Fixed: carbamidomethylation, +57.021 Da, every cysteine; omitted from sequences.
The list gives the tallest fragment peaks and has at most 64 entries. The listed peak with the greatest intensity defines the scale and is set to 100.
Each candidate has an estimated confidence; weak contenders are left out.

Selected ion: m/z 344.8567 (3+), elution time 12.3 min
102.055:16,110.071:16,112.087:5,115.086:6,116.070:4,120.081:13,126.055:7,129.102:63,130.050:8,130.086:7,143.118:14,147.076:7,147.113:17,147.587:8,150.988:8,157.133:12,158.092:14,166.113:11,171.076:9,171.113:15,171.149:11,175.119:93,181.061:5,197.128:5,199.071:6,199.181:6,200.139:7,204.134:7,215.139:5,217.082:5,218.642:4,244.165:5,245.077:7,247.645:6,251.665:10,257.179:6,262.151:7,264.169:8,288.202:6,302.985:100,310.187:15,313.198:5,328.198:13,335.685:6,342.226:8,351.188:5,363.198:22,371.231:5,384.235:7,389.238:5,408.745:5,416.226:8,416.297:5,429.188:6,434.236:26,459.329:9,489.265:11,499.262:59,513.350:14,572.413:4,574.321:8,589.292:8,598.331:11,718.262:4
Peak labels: y1 +R = 175.119; y2 +S = 262.151; y3 +T = 363.198; y4 +A = 434.236; b3 +RGV = 313.198; b4 +A = 384.235; b5 +D = 499.262; b6 +V = 598.331; y1-NH3 = 158.092; y4-H2O = 416.226; Imm-R-NH3 = 112.087
First choice: RGVADVATSR isolated at M+1
Conf.: fairly confident
Mods: none; Chemical formula: C41H74N16O15; Calculated mass: 1030.5520 Da; Intensity explained: 31%; Cleavages seen: 7 of 9; Order taken from the database: R1-V3

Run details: The proteins were cleaved with trypsin. Measured on Orbitrap Exploris 480 (HCD).